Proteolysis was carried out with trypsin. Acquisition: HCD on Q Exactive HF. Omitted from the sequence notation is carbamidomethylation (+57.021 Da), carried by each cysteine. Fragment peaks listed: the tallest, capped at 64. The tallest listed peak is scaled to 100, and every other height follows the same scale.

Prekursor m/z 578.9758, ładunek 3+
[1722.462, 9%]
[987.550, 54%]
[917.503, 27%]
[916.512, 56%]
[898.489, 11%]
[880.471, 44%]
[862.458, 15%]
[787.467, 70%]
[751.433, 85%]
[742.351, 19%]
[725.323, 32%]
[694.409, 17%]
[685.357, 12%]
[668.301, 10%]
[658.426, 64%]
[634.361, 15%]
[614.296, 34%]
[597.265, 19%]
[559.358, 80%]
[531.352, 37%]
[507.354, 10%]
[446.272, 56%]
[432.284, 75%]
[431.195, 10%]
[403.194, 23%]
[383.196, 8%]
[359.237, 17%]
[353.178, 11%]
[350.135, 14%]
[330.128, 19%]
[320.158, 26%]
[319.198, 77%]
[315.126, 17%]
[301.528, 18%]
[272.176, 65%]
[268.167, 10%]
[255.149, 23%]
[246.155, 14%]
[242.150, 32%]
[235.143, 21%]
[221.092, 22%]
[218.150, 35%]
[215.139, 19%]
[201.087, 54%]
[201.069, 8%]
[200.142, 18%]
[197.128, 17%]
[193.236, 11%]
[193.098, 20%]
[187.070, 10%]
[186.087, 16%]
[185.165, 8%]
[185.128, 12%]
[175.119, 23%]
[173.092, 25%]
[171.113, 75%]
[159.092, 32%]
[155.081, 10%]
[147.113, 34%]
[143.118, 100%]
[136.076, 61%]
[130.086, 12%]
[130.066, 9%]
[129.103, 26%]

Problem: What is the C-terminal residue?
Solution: Lysine (K).

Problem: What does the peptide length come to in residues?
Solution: Peptide length = 16 residues.

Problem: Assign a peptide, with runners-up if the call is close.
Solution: WIAENAGLEGYVITAK
Confidence in the match: 99%

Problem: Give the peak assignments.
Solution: y(1) at 147.113, y(2) at 218.150, y(3) at 319.198, y(4) at 432.284, y(5) at 531.352, y(6) at 694.409, y(7) at 751.433, y(8) at 880.471, b(5) at 614.296, b(7) at 742.351, y(1)-H2O at 129.103, y(1)-NH3 at 130.086, y(8)-H2O at 862.458, b(5)-NH3 at 597.265, b(6)-NH3 at 668.301, b(7)-NH3 at 725.323, a(2) at 272.176, int. AGL at 242.150, int. GYV at 320.158, int. EGY at 350.135, imm Y at 136.076, imm W at 159.092

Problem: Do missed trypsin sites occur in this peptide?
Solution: Zero missed sites.

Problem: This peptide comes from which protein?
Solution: Chaperonin GroEL (groL, A0ABY6IDB0), residues 453 to 468.